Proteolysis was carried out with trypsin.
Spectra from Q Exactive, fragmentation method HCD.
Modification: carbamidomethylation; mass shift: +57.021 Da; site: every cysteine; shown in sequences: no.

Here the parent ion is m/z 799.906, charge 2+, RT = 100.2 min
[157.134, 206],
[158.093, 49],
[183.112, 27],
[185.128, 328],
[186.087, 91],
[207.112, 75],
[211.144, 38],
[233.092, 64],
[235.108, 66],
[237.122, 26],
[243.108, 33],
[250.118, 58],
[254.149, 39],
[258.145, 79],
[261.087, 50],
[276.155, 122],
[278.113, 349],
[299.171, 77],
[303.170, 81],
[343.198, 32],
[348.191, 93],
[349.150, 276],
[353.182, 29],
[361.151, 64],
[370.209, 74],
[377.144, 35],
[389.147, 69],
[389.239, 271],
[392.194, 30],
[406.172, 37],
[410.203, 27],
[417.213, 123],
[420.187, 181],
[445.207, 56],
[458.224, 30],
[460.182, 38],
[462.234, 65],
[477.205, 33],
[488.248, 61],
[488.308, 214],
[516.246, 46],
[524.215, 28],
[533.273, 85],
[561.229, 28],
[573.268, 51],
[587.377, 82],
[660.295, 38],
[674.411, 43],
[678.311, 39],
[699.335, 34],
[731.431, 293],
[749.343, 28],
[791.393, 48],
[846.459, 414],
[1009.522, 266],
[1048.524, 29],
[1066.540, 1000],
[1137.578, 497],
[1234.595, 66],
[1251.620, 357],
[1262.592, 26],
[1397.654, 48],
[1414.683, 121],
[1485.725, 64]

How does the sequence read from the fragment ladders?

Given a precursor m/z of 799.906 and a charge of 2+, the neutral mass equals 1597.797 Da.

y series, read from the C-terminus, beginning at water plus a proton (19.018):
y2 276.155: +257.137 = a gap, perhaps E + K, or R + T
y3 389.239: +113.084 = L/I
y4 488.308: +99.069 = V
y5 587.377: +99.069 = V
y6 674.411: +87.034 = S
y7 731.431: +57.020 = G
y8 846.459: +115.028 = D
y9 1009.522: +163.063 = Y
y10 1066.540: +57.018 = G
y11 1137.578: +71.038 = A
y12 1251.620: +114.042 = N
y13 1414.683: +163.063 = Y
y14 1485.725: +71.042 = A
The whole peptide (MH+) lies 113.08 above the last y ion, matching L/I

b-ion ladder, read starting at the N-terminus, from a single proton (1.007):
b2 185.128: +184.121 = a gap, perhaps A + L/I
b3 348.191: +163.063 = Y
b4 462.234: +114.043 = N
b5 533.273: +71.039 = A

Reading, N- to C-terminus: LAYNAGYDGSVVL[257.137] (unresolved stretches are given as masses). Mass does not tell L from I, so L stands for either.

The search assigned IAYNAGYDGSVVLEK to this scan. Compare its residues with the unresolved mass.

257.137 = EK (calculated 257.138)
Total: 1597.799 Da calculated, 1597.797 Da from the precursor.

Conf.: secure, 99%
Annotation: y2 = 276.16; y3 = 389.24; y4 = 488.31; y5 = 587.38; y6 = 674.41; y7 = 731.43; y8 = 846.46; y9 = 1009.52; y10 = 1066.54; y11 = 1137.58; y12 = 1251.62; y13 = 1414.68; y14 = 1485.73; b2 = 185.13; b3 = 348.19; b4 = 462.23; b5 = 533.27; y2-H2O = 258.15; y10-H2O = 1048.52; y12-NH3 = 1234.60; y13-NH3 = 1397.65; y13-NH3^2 = 699.34; b4-NH3 = 445.21; b5-NH3 = 516.25; b6-NH3 = 573.27; a2 = 157.13; precursor-NH3^2 = 791.39; int NA-CO = 158.09; int NA = 186.09; int AY-CO = 207.11; int AY = 235.11; int NAG = 243.11; int YN-CO = 250.12; int YN = 278.11; int GSVV = 343.20; int AYN = 349.15; int YNAG = 406.17; int AYNA = 420.19